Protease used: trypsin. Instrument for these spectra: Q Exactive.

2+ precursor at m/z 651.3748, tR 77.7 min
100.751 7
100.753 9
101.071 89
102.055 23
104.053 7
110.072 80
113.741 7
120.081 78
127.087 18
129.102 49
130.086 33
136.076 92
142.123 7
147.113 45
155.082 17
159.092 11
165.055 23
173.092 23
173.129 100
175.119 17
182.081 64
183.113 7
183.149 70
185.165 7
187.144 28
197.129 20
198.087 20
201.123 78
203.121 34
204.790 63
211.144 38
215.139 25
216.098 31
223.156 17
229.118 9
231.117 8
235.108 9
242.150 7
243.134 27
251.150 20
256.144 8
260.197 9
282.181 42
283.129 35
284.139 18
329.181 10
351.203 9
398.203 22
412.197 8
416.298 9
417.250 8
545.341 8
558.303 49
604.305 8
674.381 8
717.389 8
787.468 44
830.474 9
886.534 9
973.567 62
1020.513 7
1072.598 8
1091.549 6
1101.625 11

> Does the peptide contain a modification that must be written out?
No, nothing to report.

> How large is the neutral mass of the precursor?
Computed: 1300.735 Da. Method: (m/z − 1.00728) × 2.

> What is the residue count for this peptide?
The peptide is 11 residues long.

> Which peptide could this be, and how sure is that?
LSQSLVELEKR
Estimated confidence: probable, 95%
Alternatives: none

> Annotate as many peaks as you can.
175.119,y(1)
545.341,y(4)
674.381,y(5)
886.534,y(7)
973.567,y(8)
1101.625,y(9)
201.123,b(2)
329.181,b(3)
183.113,b(2)-H2O
398.203,b(4)-H2O
173.129,a(2)
101.071,Imm-Q
102.055,Imm-E